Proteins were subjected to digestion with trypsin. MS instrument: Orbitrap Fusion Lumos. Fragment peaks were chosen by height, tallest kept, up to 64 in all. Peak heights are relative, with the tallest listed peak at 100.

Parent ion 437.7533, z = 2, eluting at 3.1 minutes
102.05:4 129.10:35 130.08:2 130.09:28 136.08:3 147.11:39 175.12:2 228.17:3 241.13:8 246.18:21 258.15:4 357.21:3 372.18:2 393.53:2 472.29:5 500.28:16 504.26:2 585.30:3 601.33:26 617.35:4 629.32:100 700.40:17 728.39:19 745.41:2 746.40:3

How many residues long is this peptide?
The peptide has 7 residues.

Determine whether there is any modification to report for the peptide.
No reportable modification.

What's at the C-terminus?
K, lysine.

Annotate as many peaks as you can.
y1 +K = 147.11 | y2 +V = 246.18 | y4 +EE = 504.26 | y5 +L = 617.35 | b2 +TR = 258.15 | b4 +LE = 500.28 | b5 +E = 629.32 | b6 +V = 728.39 | y1-H2O = 129.10 | y1-NH3 = 130.09 | y2-H2O = 228.17 | y3-H2O = 357.21 | b2-NH3 = 241.13 | a4 = 472.29 | a5 = 601.33 | a6 = 700.40 | internal LEE = 372.18 | immonium E = 102.05

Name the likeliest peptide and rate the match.
TRLEEVK (high, 99%)

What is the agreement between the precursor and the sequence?
The m/z calculates to 437.7533, so the error is +0.1 ppm.

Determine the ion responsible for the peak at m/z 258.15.
For m/z 258.15, the assignment is b2: the first 2 residues (TR), charge 1+.

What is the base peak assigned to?
For m/z 629.32, the assignment is b5: the first 5 residues (TRLEE), charge 1+.

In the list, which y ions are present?
y1, y2, y4 and y5.